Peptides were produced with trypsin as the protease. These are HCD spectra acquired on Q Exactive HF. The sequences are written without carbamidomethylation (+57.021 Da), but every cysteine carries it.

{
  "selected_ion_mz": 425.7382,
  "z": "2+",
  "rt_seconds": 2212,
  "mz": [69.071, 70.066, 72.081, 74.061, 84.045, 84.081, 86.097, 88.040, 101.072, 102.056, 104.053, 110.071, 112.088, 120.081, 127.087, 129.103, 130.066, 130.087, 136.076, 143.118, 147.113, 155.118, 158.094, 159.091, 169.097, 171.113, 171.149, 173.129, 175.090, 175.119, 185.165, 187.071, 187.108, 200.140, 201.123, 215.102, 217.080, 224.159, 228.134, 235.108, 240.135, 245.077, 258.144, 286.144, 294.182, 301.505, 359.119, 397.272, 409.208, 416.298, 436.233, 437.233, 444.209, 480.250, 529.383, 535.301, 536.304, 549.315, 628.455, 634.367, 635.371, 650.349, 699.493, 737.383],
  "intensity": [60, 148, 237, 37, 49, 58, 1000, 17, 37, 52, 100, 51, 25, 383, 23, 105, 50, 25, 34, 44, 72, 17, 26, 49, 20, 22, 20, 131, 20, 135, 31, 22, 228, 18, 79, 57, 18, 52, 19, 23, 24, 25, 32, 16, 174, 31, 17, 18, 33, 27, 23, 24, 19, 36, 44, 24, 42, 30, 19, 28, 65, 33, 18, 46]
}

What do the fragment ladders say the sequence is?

The precursor's neutral mass is 849.462 Da, given m/z 425.7382 and charge 2+.

From a start of water plus a proton (19.018), the y ions read from the C-terminal end:
y1 147.113: +128.095 = K
y2 294.182: +147.069 = F
y3 409.208: +115.026 = D
y4 480.250: +71.042 = A
y6 650.349: +170.099 = a gap that could be A + V, or G + L/I
y7 737.383: +87.034 = S
The whole peptide (MH+) lies 113.09 above the last y ion, matching L/I

b ladder from the N-terminus, baseline proton = 1.007:
b2 201.123: +200.116 = a gap that could be L/I + S, or T + V
b3 258.144: +57.021 = G

Given the precursor mass, the b ion at 258.144 and the y ion at 480.250 break bonds that are 113.08 apart: L/I

The matching sequence is ISGIADFK, which has a calculated mass of 849.460 Da. The steps do not tell L from I, so the letters chosen there are not shown by the ladders.

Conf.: 99%
Annotation: imm(L/I) 86.10, imm(F) 120.08, y2 294.18, a2 173.13, y1-H2O 129.10, b2 201.12, y1 147.11, imm(K-NH3) 84.08, y7 737.38, internal-GI-CO 143.12, y4 480.25, y3 409.21, y6 650.35, b3 258.14, y1-NH3 130.09, b3-H2O 240.14, internal-GI 171.11, internal-AD 187.07, imm(D) 88.04